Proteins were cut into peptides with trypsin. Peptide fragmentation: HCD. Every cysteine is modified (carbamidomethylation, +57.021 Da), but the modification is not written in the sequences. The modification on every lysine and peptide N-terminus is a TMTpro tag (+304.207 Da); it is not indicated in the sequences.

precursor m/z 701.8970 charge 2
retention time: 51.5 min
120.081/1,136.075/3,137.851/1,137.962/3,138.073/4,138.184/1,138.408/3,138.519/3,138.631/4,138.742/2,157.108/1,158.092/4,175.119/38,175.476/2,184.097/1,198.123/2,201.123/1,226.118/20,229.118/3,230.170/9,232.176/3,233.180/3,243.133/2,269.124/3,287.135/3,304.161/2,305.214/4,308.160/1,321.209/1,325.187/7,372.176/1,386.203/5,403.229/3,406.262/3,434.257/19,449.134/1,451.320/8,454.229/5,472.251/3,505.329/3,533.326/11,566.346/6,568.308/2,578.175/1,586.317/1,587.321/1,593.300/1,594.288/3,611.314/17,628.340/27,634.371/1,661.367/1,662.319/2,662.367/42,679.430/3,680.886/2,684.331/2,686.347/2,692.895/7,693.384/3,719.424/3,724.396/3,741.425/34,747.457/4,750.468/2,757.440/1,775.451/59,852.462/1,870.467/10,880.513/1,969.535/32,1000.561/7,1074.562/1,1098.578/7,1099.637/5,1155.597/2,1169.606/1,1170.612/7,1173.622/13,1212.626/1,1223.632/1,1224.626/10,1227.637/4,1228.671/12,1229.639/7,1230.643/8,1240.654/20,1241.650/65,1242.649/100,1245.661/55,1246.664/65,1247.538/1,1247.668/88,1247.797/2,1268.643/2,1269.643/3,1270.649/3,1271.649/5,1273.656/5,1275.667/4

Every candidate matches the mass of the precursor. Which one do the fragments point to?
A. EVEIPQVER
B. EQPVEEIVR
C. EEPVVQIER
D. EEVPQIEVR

Candidate A: EVEIPQVER.

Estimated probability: 99%
Matched peaks: 157.11: y1-H2O, 158.09: y1-NH3, 175.12: y1, 287.14: y2-NH3, 304.16: y2, 305.21: cleaved tag, 325.19: int(PQV), 386.20: y3-NH3, 403.23: y3, 406.26: a1, 434.26: b1, 454.23: int(PQVE), 505.33: a2, 533.33: b2, 611.31: y5-NH3, 628.34: y5, 634.37: a3, 662.37: b3, 692.90: precursor-H2O²⁺, 693.38: precursor-NH3²⁺, 724.40: y6-NH3, 741.43: y6, 747.46: a4, 757.44: b4-H2O, 775.45: b4, 852.46: y7-H2O, 870.47: y7, 969.54: y8, 1000.56: b6, 1099.64: b7, 1228.67: b8